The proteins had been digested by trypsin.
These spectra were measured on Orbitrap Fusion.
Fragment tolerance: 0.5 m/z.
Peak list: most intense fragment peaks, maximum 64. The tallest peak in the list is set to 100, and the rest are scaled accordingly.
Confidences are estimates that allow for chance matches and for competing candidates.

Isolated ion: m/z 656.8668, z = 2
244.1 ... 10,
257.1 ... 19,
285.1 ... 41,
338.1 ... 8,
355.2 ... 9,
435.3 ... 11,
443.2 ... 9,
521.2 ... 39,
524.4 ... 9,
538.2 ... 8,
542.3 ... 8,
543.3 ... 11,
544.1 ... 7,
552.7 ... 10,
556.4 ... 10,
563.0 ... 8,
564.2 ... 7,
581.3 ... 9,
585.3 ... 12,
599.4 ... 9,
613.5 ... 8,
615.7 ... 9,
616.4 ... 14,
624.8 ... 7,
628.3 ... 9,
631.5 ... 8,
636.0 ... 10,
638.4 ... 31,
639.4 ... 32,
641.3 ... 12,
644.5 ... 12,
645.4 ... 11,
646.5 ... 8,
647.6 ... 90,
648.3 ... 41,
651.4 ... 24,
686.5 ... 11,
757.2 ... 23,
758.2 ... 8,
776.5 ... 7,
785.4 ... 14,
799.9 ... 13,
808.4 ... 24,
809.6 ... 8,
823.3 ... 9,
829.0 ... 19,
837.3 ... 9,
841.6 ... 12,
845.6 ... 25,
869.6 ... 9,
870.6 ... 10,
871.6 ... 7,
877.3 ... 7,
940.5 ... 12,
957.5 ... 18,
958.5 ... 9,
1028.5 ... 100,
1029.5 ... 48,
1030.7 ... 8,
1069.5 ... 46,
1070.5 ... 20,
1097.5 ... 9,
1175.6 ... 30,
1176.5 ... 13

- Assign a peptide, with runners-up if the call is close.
    HFASIATIVEPK	confident, 99%

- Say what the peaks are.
  y2 = 244.1 | y5 = 585.3 | y6 = 686.5 | y9 = 957.5 | y10 = 1028.5 | y11 = 1175.6 | b2 = 285.1 | b4 = 443.2 | b5 = 556.4 | b9 = 940.5 | b10 = 1069.5 | y3-H2O = 355.2 | b3-H2O = 338.1 | b5-H2O = 538.2 | b8-H2O = 823.3 | a2 = 257.1 | precursor-H2O++ = 647.6 | y9 M+1 = 958.5 | y10 M+1 = 1029.5 | b10 M+1 = 1070.5 | y11 M+1 = 1176.5

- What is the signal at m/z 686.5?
  The m/z 686.5 peak is y6, meaning the last 6 residues (TIVEPK), charge 1+.

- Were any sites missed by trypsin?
  Zero.